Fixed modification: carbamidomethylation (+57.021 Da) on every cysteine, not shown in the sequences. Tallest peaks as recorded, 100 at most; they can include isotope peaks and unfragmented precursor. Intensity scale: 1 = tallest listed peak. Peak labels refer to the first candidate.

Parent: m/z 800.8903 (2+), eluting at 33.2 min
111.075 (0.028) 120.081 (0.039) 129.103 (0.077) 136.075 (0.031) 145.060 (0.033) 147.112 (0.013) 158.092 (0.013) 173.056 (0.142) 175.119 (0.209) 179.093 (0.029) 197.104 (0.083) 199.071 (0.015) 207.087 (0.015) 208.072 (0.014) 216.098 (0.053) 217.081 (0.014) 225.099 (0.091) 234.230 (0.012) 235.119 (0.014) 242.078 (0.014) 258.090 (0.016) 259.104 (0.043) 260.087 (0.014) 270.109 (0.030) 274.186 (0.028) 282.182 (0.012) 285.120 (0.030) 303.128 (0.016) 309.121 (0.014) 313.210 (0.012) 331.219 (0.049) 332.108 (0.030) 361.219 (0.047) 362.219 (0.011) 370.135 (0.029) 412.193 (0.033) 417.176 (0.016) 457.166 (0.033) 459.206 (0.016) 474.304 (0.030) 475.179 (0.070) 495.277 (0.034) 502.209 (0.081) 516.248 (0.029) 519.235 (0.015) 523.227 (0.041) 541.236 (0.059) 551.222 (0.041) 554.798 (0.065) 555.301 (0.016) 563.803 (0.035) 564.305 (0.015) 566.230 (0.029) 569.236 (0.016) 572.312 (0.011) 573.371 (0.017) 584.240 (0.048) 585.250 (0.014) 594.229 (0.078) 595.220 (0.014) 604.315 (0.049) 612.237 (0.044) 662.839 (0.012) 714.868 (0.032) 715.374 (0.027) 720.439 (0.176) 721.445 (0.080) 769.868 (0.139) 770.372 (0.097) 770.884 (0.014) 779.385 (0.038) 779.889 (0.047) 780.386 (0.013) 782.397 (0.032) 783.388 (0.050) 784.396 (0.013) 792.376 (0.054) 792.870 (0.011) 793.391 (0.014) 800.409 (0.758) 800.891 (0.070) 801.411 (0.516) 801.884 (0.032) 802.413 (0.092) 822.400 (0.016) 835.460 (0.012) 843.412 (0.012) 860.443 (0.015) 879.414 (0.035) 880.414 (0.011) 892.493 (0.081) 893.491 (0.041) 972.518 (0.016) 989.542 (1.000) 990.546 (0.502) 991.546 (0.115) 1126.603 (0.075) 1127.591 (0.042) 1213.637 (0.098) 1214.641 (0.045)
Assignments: 175.12 y1 | 274.19 y2 | 361.22 y3 | 474.30 y4 | 573.37 y5 | 720.44 y6 | 835.46 y7 | 892.49 y8 | 989.54 y9 | 495.28 y9++ | 1126.60 y10 | 563.80 y10++ | 1213.64 y11 | 714.87 y13++ | 173.06 b1 | 260.09 b2 | 475.18 b4 | 612.24 b5 | 158.09 y1-NH3 | 972.52 y9-NH3 | 554.80 y10-H2O++ | 662.84 y12-NH3++ | 242.08 b2-H2O | 370.14 b3-H2O | 457.17 b4-H2O | 594.23 b5-H2O | 595.22 b5-NH3 | 145.06 a1 | 584.24 a5 | 792.38 prec-NH3++ | 800.89 prec++ | 197.10 int SH-CO | 207.09 int SH-H2O | 216.10 int SQ | 225.10 int SH | 235.12 int HP | 270.11 int PGD | 285.12 int SQS-H2O | 303.13 int SQS | 417.18 int PGDF | 516.25 int PGDFV | 120.08 immonium F | 362.22 y3 isotope | 555.30 y10-H2O++ isotope | 564.31 y10++ isotope | 715.37 y13++ isotope | 721.45 y6 isotope | 893.49 y8 isotope | 990.55 y9 isotope | 991.55 y9 2nd isotope | 1214.64 y11 isotope
Shortlist: {"[Carbamyl]-ESQSHPGDFVLSVR": "secure"}
Modified residues: carbamylation on the N-terminus
Calculated monoisotopic mass: 1599.7641 Da
Precursor mass error: +1.2 ppm
Matched intensity: 58%
Species: Homo sapiens
Stretches of unproven order: none

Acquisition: Sample from Homo sapiens. Conditions of this sample: material: lung tissue; clinical group: lung squamous cell carcinoma tumor; method: label-free LC-MS/MS, Q Exactive, basic reversed-phase fractionation; fraction: bRPLC fraction 02. The protein sample was treated with trypsin for digestion. Ions fragmented via HCD.